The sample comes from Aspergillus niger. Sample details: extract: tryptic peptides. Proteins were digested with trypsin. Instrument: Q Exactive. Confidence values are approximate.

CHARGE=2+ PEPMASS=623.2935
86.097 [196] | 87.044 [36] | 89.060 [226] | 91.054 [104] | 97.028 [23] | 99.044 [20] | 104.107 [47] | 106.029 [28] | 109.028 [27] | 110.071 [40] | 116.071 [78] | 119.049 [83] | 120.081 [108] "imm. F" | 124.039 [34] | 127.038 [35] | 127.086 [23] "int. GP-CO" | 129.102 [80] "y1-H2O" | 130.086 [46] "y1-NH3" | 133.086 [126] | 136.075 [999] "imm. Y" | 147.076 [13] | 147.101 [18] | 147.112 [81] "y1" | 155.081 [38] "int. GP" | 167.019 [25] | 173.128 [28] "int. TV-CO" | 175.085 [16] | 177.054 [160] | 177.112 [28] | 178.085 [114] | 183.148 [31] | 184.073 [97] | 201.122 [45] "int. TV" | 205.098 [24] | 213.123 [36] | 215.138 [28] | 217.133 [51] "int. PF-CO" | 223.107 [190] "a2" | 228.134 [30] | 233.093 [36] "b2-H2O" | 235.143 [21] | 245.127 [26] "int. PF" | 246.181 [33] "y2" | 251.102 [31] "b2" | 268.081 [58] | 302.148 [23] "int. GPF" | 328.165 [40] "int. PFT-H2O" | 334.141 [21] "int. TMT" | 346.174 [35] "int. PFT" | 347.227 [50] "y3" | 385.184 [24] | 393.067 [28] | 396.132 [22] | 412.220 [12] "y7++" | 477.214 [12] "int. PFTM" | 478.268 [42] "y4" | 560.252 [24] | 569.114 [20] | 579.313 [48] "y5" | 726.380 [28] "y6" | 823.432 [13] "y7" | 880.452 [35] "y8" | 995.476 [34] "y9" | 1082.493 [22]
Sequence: YSDGPFTMTVK
Probability: 0.99
Next best: none found
Modified residues: none
Formula: C56H84N12O18S
Monoisotopic mass: 1244.5747 Da
Mass error: -1.8 ppm
Precursor neutral mass: 1244.572 Da
Stretches of unproven order: Y1-S2